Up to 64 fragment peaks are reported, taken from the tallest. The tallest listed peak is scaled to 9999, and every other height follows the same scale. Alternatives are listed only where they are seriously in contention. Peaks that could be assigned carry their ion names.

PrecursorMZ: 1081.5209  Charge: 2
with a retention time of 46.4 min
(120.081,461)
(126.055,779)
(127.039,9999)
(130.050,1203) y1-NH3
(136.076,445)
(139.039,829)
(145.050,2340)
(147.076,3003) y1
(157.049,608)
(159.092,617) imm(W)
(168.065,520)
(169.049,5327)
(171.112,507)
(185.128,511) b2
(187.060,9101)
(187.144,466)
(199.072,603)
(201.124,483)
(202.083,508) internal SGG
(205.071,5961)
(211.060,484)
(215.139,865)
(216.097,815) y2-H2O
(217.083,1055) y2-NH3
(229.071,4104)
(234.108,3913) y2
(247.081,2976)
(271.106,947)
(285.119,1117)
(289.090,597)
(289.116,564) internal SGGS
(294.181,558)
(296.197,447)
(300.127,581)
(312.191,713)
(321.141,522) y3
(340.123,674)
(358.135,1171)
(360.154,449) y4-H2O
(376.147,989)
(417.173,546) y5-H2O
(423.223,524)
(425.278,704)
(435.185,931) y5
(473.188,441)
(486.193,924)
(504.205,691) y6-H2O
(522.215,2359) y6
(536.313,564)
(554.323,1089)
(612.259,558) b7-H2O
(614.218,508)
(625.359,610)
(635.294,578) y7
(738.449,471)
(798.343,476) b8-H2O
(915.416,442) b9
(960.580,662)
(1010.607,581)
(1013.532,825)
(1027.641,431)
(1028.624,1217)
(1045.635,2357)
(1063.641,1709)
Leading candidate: LASEDGGWVNGQVLTISGGSSQ
P(correct): 90%
Alternatives: nothing close
Molecular formula: C91H144N26O35
Calculated mass: 2161.0287 Da
Precursor mass error: -0.7 ppm
Intensity explained: 22%
Bond coverage: 8 of 21
Observed mass: 2161.027 Da
Cleavage: one end was not made by the enzyme
Order not shown by the fragments: L1-A2, S3-V9, N10-T15

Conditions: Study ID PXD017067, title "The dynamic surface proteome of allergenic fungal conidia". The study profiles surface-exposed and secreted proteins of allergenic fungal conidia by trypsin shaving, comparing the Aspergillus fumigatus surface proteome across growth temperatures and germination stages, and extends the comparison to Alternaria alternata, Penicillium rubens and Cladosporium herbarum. Sample conditions: organism: Alternaria alternata; material: resting conidia. Proteolytic enzyme: trypsin. Measurements were performed with Q Exactive as the instrument.